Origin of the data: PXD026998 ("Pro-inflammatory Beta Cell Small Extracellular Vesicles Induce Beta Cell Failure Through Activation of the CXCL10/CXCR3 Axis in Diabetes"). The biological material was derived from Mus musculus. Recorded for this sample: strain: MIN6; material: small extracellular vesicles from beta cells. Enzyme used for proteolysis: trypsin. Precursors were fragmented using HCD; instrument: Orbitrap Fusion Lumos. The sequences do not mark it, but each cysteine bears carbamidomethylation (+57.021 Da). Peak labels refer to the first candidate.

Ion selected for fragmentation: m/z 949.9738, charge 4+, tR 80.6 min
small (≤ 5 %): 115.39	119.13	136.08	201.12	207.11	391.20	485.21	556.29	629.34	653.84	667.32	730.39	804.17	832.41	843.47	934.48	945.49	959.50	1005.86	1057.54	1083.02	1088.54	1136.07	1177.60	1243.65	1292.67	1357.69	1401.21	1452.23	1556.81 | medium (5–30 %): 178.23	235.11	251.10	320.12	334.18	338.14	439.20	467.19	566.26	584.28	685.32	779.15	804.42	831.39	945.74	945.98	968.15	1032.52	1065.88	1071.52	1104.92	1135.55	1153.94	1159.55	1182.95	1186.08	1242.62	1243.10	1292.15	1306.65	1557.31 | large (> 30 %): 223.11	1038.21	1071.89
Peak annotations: 391.20 -> y3, 831.39 -> y7, 959.50 -> y8, 1088.54 -> y9, 1159.55 -> y10, 1071.52 -> y19^2, 1135.55 -> y20^2, 1186.08 -> y21^2, 1242.62 -> y22^2, 1292.15 -> y23^2, 1357.69 -> y24^2, 1401.21 -> y25^2, 934.48 -> y25^3, 968.15 -> y26^3, 1005.86 -> y27^3, 1556.81 -> y28^2, 1038.21 -> y28^3, 1071.89 -> y29^3, 1104.92 -> y30^3, 1153.94 -> y31^3, 1182.95 -> y32^3, 251.10 -> b2, 338.14 -> b3, 485.21 -> b4, 584.28 -> b5, 685.32 -> b6, 320.12 -> b3-H2O, 467.19 -> b4-H2O, 566.26 -> b5-H2O, 667.32 -> b6-H2O, 223.11 -> a2, 556.29 -> a5, 945.49 -> parent-H2O^4, 945.74 -> parent-NH3^4, 201.12 -> internal VT, 207.11 -> internal SF-CO, 235.11 -> internal SF, 334.18 -> internal SFV, 136.08 -> immonium Y, 945.98 -> parent-NH3^4 isotope, 1557.31 -> y28^2 isotope
Candidates:
* SYSFVTPLTSMVITKPEGQEQSQVAEKPVEDESR (confidence 99%)
PTMs: none
Theoretical neutral mass: 3795.8513 Da
Error: +3.9 ppm
Backbone bonds with an ion: 19 of 33
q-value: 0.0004
Cleavage: one end was not made by the enzyme
Stretches of unproven order: S1-Y2, P16-V24, P28-D31, E32-R34